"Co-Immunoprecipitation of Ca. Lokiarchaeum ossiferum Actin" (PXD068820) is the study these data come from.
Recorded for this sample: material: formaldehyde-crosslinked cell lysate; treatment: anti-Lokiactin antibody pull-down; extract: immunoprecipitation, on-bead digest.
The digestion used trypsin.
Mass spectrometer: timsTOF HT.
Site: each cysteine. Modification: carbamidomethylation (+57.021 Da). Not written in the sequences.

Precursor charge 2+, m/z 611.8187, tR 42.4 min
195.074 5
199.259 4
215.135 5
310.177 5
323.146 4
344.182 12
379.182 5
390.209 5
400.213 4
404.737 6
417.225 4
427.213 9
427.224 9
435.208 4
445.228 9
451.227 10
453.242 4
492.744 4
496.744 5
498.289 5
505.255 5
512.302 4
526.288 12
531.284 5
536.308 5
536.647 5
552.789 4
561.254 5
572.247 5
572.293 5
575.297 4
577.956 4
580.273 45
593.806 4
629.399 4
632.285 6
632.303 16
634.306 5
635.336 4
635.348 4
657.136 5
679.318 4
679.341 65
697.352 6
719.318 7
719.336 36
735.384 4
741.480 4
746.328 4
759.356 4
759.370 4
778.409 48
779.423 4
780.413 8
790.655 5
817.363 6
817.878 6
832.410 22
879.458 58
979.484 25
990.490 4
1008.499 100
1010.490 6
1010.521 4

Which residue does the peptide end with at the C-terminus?
Arginine, written R.

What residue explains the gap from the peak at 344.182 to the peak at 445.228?
Between the peaks lies a gap of 101.046, matching threonine (T), for which the residue mass is 101.048.

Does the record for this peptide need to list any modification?
No, none.

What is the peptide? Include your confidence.
TLETVVEFER
Confidence: very strong

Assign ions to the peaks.
215.14 → b2
344.18 → b3
427.22 → b4-H2O
445.23 → b4
451.23 → y3
526.29 → b5-H2O
580.27 → y4
679.34 → y5
778.41 → y6
879.46 → y7
990.49 → y8-H2O
1008.50 → y8
Another precursor seems to contribute: MIFISAAEGER (2+, m/z 612.31): y6 632.30, y7 719.34, y8 832.41, y9 979.48